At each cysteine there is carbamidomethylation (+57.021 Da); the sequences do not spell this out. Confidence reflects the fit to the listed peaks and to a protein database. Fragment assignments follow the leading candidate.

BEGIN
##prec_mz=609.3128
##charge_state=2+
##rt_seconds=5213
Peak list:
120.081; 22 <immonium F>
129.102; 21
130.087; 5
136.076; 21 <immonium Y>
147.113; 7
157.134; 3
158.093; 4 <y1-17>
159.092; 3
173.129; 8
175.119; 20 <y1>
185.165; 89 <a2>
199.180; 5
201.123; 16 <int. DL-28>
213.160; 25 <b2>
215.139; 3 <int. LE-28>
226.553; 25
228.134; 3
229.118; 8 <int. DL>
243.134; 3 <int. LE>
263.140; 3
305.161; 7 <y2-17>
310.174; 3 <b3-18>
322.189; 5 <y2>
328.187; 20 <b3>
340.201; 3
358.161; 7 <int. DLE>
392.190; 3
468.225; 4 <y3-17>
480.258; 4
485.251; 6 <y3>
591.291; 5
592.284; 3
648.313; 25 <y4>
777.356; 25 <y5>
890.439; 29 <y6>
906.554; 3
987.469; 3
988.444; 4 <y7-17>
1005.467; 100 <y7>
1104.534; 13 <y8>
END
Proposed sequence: LVDLEYYFR 99%
PTMs: none | Theoretical neutral mass: 1216.6128 Da | Matched intensity: 81% | Protein: endopeptidase La (Ferpe_1974, H9UES9) | Observed mass: 1216.611 Da

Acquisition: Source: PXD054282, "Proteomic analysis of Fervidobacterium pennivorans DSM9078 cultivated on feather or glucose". Organism(s): Fervidobacterium pennivorans DSM 9078. Conditions of this sample: strain: DSM 9078; genome: CP003260. Digestion was done with trypsin. Run on Orbitrap Exploris 480.